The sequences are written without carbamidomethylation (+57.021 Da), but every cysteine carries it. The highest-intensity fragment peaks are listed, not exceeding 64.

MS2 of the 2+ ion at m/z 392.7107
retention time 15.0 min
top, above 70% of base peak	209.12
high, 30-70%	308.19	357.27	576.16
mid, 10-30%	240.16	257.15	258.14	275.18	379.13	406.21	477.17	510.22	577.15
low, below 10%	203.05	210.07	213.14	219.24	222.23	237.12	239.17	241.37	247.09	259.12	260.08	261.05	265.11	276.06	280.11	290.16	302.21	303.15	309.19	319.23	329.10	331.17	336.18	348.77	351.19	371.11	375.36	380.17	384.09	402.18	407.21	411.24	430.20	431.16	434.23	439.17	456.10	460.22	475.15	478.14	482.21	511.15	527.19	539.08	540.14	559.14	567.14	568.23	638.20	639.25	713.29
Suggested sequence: AHVAMQK 99%
Elemental formula: C33H57N11O9S; Calculated monoisotopic mass: 783.4061 Da; Share of listed intensity explained: 73%; Bonds covered: 6 of 6; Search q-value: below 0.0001; Source protein: Protein translocase subunit SecA (secA, P28366); Organism: Bacillus subtilis; Residues the ladder does not order: none
Marked peaks:
y2	275.18
y3	406.21
y4	477.17
y5	576.16
y6²⁺	357.27
b2	209.12
b3	308.19
b4	379.13
b5	510.22
b6	638.20
y2-H2O	257.15
y2-NH3	258.14
y4-NH3	460.22
b3-H2O	290.16
a4	351.19
a5	482.21
b4 iso1	380.17
y3 iso1	407.21
y4 iso1	478.14
b5 iso1	511.15
y5 iso1	577.15
b6 iso1	639.25

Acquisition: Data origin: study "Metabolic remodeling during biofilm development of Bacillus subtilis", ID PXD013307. The analysed material came from Bacillus subtilis subsp. subtilis NCIB 3610 = ATCC 6051 = DSM 10. Recorded for this sample: strain: NCIB 3610; material: pellicle biofilm cells; time: 32 h. Peptides were produced with trypsin as the protease. Fragment ions were generated by HCD. The fragment scans are low resolution (about ±0.5 m/z).